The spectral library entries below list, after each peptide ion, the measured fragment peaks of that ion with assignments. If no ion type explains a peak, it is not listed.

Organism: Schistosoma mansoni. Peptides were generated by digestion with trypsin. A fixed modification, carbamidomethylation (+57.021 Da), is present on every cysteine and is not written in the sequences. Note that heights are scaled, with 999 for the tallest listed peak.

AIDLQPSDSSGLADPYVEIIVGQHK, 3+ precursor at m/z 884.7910
1638.883[59] = y(15)
1468.776[199] = y(13)
1397.742[240] = y(12)
1282.716[999] = y(11)
1265.696[42] = y(11)-NH3
1185.661[50] = y(10)
1022.601[110] = y(9)
923.531[269] = y(8)
794.488[161] = y(7)
681.404[158] = y(6)
602.322[35] = int(PYVEI)
568.319[229] = y(5)
541.299[49] = b(5)
489.235[67] = int(PYVE)
469.252[271] = y(4)
413.239[160] = b(4)
387.151[55] = int(PSDS)
385.244[124] = a(4)
357.176[127] = int(DLQ)
300.155[812] = b(3)
300.121[89] = int(PSD)
284.172[85] = y(2)
266.161[57] = y(2)-H2O
261.124[44] = int(PY)
242.151[51] = int(LQ)
233.128[45] = int(PY-CO)
229.118[206] = int(ID)
201.123[233] = int(ID-CO)
185.128[194] = b(2)
How sure: near certain, 99%